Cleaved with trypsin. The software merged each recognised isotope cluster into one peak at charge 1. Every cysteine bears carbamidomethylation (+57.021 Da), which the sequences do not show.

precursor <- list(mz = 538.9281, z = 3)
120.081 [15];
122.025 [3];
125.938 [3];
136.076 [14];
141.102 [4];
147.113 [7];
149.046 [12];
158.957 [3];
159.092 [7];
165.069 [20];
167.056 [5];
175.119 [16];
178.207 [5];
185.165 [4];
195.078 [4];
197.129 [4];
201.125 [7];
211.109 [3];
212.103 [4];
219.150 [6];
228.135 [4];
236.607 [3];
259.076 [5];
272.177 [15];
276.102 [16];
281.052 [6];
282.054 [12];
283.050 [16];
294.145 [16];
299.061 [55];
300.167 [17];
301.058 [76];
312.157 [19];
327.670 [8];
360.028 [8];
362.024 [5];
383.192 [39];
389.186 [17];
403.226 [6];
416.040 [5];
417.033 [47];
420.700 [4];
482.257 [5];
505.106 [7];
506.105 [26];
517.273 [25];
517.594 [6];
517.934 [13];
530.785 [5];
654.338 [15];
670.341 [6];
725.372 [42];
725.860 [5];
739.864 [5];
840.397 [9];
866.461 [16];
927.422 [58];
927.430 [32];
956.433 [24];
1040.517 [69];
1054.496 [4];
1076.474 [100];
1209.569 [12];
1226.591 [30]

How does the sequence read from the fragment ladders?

The precursor appears at m/z 538.9281 with charge 3+; its neutral mass is 1613.762 Da.

The y ladder begins at 19.018 (water plus a proton) and is read from the C-terminus:
y1 175.119: +156.101 = R
y3 403.226: +228.107 = a gap, perhaps D + L/I, or E + V, or M + P
y4 517.273: +114.047 = N
y5 654.338: +137.065 = H
y6 725.372: +71.034 = A
y7 840.397: +115.025 = D
y8 927.430: +87.033 = S
y9 1040.517: +113.087 = L/I
y10 1226.591: +186.074 = W
The last y ion falls 388.18 short of MH+, which corresponds to residues left unassigned

b fragments, read from the N-terminus, starting with one proton (1.007):
b2 276.102: +275.095 = a gap, perhaps M(+15.99) + Q
b3 389.186: +113.084 = L/I

What the steps support is (275.095 Da)LWLSDAHN(228.107 Da)R; they leave the rest open. L stands for leucine or isoleucine, which have the same mass.

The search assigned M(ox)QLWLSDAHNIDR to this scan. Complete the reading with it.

The gap of 275.095 is M(ox)Q, calculated 275.094.
The gap of 228.107 is ID, calculated 228.111.
Peptide mass: 1613.762 Da (calculated).

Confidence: high
Peak assignments:
* 175.119 = y1 +R
* 403.226 = y3 +ID
* 517.273 = y4 +N
* 654.338 = y5 +H
* 327.670 = y5^2+
* 725.372 = y6 +A
* 840.397 = y7 +D
* 420.700 = y7^2+
* 927.430 = y8 +S
* 1040.517 = y9 +L
* 1226.591 = y10 +W
* 670.341 = y11^2+ +L
* 276.102 = b2 +M(ox)Q
* 389.186 = b3 +L
* 1209.569 = y10-17
* 725.860 = y12-17^2+
* 212.103 = b2-64
* 259.076 = b2-17
* 517.594 = precursor-64^3+
* 159.092 = immonium W